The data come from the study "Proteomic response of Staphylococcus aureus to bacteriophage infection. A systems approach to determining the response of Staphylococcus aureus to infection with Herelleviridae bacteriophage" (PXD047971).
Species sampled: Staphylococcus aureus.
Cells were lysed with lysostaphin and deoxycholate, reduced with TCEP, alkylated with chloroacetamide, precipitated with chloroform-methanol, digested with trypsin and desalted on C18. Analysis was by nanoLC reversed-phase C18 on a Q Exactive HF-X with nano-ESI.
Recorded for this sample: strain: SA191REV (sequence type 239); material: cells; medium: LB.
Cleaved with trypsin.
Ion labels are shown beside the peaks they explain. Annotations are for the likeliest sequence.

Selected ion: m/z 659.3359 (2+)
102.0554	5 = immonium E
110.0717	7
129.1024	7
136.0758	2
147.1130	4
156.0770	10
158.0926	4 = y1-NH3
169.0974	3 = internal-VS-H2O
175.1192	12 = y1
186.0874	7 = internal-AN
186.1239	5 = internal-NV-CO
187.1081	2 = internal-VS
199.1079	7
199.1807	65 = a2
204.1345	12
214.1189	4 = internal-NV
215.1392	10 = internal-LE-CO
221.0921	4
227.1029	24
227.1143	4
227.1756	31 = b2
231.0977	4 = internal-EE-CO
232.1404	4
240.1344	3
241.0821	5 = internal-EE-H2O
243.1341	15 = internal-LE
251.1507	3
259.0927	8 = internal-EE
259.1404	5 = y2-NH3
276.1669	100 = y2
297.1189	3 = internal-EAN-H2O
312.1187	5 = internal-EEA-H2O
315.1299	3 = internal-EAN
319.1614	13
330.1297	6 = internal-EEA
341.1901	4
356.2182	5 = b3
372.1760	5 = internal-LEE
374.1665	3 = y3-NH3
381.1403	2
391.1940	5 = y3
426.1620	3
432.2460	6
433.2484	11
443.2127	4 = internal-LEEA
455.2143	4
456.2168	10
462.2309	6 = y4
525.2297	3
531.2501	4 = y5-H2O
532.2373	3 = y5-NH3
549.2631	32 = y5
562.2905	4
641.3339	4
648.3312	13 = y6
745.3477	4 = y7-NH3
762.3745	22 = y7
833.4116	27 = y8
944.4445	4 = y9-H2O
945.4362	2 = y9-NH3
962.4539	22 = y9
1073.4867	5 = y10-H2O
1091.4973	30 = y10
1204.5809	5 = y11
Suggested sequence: ILEEANVSADTR 0.99
Mods: none; Calculated monoisotopic mass: 1316.6572 Da; Intensity explained: 76%; Bond coverage: 11 of 11; Taxon: Staphylococcus aureus